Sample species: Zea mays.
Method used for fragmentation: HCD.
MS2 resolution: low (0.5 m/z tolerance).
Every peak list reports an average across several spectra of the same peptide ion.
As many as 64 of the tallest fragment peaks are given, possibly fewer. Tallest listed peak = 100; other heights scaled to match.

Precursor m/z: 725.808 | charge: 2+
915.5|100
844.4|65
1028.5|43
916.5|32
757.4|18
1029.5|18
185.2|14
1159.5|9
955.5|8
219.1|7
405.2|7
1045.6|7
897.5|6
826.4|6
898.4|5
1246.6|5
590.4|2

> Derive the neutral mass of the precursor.
1449.601 Da. Working: subtract the proton mass 1.00728 from the m/z, then multiply by 2.

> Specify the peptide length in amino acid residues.
Its length is 13 residues.

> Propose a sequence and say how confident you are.
FGSMLASC(cam)SYDGR
Estimated confidence: near certain, 99%

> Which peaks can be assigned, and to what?
| m/z | ion |
|---|---|
| 757.4 | y6 |
| 844.4 | y7 |
| 915.5 | y8 |
| 1028.5 | y9 |
| 1159.5 | y10 |
| 1246.6 | y11 |
| 897.5 | y8-H2O |
| 405.2 | b4-H2O |
| 590.4 | b6-NH3 |
| 916.5 | y8 isotope |
| 1029.5 | y9 isotope |